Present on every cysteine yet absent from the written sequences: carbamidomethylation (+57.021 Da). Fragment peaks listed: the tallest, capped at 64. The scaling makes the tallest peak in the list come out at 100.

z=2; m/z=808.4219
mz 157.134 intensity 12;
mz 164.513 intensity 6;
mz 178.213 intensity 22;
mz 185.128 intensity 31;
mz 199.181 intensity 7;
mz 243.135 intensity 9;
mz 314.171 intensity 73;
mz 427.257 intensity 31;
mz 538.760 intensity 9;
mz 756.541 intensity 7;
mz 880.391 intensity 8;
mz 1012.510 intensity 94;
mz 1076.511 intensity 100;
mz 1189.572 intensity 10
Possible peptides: {"ALEILPVSDEM[Oxidation]VQR": "90%"}
Elemental formula: C69H118N18O24S; Calculated monoisotopic mass: 1614.8287 Da; Error: +0.3 ppm; Cleavages seen: 5 of 13; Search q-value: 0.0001; Measured neutral mass: 1614.829 Da
Annotation: y7 880.391 | y9 1076.511 | y9++ 538.760 | y10 1189.572 | b2 185.128 | b3 314.171 | b4 427.257 | y9-CH4SO 1012.510 | a2 157.134 | int(LE) 243.135

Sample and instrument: Species listed for the study: Spodoptera frugiperda and Trichoplusia ni. Sample conditions: strain: High Five; material: cells; extract: tryptic peptides, high pH reversed-phase prefractionated; method: MaxQuant Andromeda peak list, HCD FTMS. Enzymatic digestion was performed using trypsin. Note that fragments of known charge are reported as if singly charged.